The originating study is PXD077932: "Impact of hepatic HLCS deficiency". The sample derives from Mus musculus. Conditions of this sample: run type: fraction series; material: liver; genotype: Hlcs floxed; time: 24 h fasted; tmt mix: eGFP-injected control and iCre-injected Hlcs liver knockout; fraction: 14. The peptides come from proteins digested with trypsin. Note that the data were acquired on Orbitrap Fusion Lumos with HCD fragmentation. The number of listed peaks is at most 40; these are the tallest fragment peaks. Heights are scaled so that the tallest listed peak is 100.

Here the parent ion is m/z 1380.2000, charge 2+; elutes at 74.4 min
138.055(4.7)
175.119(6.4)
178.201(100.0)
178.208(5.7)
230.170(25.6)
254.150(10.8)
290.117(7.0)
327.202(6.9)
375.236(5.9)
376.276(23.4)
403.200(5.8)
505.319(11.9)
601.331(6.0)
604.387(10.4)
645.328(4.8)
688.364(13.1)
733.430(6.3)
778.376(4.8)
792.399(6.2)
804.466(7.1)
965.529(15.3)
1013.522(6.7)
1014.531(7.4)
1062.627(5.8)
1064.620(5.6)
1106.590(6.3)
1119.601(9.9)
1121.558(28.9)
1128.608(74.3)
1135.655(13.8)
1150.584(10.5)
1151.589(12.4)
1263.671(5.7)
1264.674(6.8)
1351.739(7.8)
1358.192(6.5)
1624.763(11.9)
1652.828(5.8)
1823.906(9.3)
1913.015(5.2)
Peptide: TTWDPTQPPRDLTDAFLAEVEK(+229.16), fairly high, 90%
Mods: a TMT 6/10/11-plex tag on K22; Theoretical neutral mass: 2758.4017 Da; Error: -5.9 ppm; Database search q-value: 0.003; From protein: Cytochrome P450 (Cyp2d22, Q9JKY7); Measured neutral mass: 2758.385 Da; Stretches of unproven order: T1-D4, P5-Q7, P8-L12, T13-D14, F16-L17
Fragment ions: 230.170 tag ion, 376.276 y1, 505.319 y2, 604.387 y3, 733.430 y4, 804.466 y5, 965.529 y15(2+), 1064.620 y7, 1119.601 y18-18(2+), 1128.608 y18(2+), 1135.655 y8, 1351.739 y10, 1624.763 b14, 1913.015 y15-17